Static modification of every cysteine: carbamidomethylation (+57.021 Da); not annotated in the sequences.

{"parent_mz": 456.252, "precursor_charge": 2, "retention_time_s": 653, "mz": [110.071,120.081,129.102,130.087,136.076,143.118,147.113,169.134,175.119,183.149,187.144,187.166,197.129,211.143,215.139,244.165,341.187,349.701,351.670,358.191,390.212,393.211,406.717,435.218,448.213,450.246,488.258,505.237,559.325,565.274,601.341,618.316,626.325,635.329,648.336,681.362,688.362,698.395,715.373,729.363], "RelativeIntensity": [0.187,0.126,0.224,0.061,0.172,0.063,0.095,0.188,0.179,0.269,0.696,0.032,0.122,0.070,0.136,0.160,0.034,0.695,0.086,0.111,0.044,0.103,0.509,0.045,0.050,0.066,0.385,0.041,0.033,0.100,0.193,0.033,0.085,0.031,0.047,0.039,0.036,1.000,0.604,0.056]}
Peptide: VPPLDQSR
Probability: 99%
Modifications: none
Molecular formula: C39H66N12O13
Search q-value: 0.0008
Assignments: 175.119 [y1]; 390.212 [y3]; 505.237 [y4]; 618.316 [y5]; 715.373 [y6]; 358.191 [y6 2+]; 406.717 [y7 2+]; 197.129 [b2]; 169.134 [a2]

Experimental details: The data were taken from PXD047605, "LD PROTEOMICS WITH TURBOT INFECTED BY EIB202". The origin of the sample is Scophthalmus maximus. Recorded for this sample: material: liver lipid droplets; time: 48 hours post-injection; treatment: PBS injection (control). The peptides result from digestion with trypsin. MS/MS on Q Exactive HF, fragmentation by HCD.